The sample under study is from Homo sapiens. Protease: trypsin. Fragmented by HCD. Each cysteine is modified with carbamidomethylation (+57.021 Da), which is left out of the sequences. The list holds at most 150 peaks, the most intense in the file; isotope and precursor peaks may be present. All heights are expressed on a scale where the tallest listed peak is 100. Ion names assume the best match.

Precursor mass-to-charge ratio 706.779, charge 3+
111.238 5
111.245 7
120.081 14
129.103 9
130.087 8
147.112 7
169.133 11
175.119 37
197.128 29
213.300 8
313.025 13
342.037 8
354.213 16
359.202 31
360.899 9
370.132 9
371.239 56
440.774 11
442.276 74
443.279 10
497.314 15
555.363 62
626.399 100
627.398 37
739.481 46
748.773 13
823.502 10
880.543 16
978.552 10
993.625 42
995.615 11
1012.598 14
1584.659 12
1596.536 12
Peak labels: 175.12: y1, 371.24: y3, 442.28: y4, 555.36: y5, 626.40: y6, 739.48: y7, 880.54: b8, 440.77: b8^2, 993.63: b9, 497.31: b9^2, 354.21: y3-NH3, 823.50: y8-NH3, 169.13: int(PV-CO), 197.13: int(PV), 443.28: y4 M+1, 627.40: y6 M+1
Putative peptide: MRLILPVGLIATTLAIAPVR
Conf.: probable
Lower-ranked matches: none
Elemental formula: C98H176N26O23S
Calculated mass: 2117.3122 Da
Explained intensity: 74%
Residues whose order the peaks leave open: M1-G8, I10-T13, P18-V19